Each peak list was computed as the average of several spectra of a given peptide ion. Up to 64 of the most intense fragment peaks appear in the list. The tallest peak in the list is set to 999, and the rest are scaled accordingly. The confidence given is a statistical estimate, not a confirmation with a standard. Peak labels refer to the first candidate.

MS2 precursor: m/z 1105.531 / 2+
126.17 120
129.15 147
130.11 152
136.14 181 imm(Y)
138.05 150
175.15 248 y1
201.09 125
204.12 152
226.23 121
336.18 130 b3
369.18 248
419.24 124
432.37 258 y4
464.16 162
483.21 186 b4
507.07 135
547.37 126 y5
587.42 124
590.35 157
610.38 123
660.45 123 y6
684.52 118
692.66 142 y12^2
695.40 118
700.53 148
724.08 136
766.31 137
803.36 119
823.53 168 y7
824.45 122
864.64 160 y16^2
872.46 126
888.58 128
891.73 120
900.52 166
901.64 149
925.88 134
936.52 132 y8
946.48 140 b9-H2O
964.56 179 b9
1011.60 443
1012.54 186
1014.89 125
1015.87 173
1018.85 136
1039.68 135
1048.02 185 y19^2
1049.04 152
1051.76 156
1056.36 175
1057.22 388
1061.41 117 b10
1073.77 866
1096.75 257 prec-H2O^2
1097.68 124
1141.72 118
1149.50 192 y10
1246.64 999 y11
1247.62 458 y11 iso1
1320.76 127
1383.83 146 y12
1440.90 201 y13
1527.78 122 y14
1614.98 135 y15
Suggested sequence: DGYM[+15.9949]ISSGHPVNLYIDSAVR [near certain, 99%]
Modified residues: oxidation on M4
Chemical formula: C96H148N26O32S
Calculated monoisotopic mass: 2209.0474 Da
Intensity explained: 41%

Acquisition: Organism: Zea mays. Fragmentation | HCD. Fragment tolerance: 0.5 m/z.